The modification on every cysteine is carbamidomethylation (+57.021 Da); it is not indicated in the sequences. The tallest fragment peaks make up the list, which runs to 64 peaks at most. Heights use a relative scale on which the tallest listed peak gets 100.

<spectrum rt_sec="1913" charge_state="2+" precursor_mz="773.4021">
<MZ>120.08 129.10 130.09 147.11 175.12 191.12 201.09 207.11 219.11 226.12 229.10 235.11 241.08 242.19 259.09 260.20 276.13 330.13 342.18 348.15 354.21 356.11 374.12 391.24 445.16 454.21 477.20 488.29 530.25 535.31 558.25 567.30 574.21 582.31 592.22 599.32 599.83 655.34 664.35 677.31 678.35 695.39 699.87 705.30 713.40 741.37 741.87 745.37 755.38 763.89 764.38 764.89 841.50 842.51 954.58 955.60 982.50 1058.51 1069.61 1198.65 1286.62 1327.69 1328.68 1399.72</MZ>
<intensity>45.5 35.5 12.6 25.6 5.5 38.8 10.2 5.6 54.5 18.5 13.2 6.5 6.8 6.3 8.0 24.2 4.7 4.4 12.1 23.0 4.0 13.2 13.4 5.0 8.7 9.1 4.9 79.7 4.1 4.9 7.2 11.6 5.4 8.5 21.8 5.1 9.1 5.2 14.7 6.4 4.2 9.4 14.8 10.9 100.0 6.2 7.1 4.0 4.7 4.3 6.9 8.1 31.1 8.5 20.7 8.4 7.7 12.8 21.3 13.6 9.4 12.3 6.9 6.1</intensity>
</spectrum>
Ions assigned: 120.08 F immonium | 129.10 y1-18 | 130.09 y1-17 | 147.11 y1 | 191.12 a2 | 201.09 internal AE | 219.11 b2 | 226.12 internal PQ | 229.10 internal PM | 241.08 internal EE-18 | 242.19 y2-18 | 259.09 internal EE | 260.20 y2 | 330.13 internal AEE | 342.18 internal PMI | 348.15 b3 | 354.21 internal KPQ | 356.11 internal EED-18 | 374.12 internal EED | 391.24 y3 | 445.16 internal AEED | 454.21 internal PQPM | 477.20 b4 | 488.29 y4 | 535.31 y9(2+) | 567.30 internal PQPMI | 574.21 b5-18 | 592.22 b5 | 599.32 y5-17 | 599.83 y10(2+) | 655.34 y11-18(2+) | 664.35 y11(2+) | 699.87 y12(2+) | 705.30 b6 | 713.40 y6 | 764.89 precursor-17(2+) | 841.50 y7 | 954.58 y8 | 1058.51 b9 | 1069.61 y9 | 1198.65 y10 | 1286.62 b11 | 1327.69 y11
Ranking: {"FAEEDLKPQPMIK": "99%"}
Calculated monoisotopic mass: 1544.7909 Da; Intensity explained: 86%; Bond coverage: 11 of 12

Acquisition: Sample details: run type: standard. Fragmentation was done with HCD. The sample consists of synthetic peptides.